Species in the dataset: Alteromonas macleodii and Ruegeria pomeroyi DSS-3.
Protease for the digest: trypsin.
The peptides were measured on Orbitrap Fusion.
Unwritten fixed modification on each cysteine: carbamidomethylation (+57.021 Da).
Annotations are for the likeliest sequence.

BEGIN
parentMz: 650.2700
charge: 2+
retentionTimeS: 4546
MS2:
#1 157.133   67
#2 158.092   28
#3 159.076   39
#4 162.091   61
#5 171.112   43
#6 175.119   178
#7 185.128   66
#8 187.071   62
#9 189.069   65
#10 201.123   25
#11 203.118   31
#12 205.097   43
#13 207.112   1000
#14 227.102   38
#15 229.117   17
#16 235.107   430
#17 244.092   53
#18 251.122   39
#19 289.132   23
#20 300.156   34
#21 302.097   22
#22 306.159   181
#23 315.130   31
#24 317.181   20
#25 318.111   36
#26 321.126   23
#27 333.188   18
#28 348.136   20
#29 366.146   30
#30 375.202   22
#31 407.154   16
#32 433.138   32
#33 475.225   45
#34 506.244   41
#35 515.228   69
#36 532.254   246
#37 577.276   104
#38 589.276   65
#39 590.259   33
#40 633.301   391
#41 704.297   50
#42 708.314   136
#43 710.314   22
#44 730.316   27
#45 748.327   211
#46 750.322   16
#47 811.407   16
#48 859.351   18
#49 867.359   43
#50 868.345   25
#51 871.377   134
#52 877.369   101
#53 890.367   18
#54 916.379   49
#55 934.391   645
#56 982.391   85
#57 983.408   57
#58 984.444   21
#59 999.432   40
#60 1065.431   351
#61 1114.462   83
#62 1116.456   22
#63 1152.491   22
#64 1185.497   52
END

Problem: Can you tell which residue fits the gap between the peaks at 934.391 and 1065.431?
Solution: Gap: 131.040 | Match: methionine (M) | Residue mass: 131.040

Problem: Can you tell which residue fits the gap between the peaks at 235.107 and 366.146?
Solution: The gap comes to 131.039. The residue that fits is methionine (M), residue mass 131.040.

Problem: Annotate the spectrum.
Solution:
175.12	y1
306.16	y2
532.25	y4
633.30	y5
748.33	y6
877.37	y7
934.39	y8
1065.43	y9
235.11	b2
366.15	b3
158.09	y1-NH3
289.13	y2-NH3
515.23	y4-NH3
730.32	y6-H2O
859.35	y7-H2O
916.38	y8-H2O
348.14	b3-H2O
207.11	a2
159.08	int GE-CO
187.07	int GE
189.07	int MG
227.10	int PE
302.10	int GED
318.11	int MGE
433.14	int MGED

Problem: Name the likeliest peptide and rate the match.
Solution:
1. SFMGEDTPEMR (confident, 99%)
Likely also present: IADQYMAMAER, charge 2, m/z 649.80; its peaks: b2 185.13, b3 300.16, y5 577.28, y6 708.31, y7 871.38, y8 999.43, y9 1114.46, y10 1185.50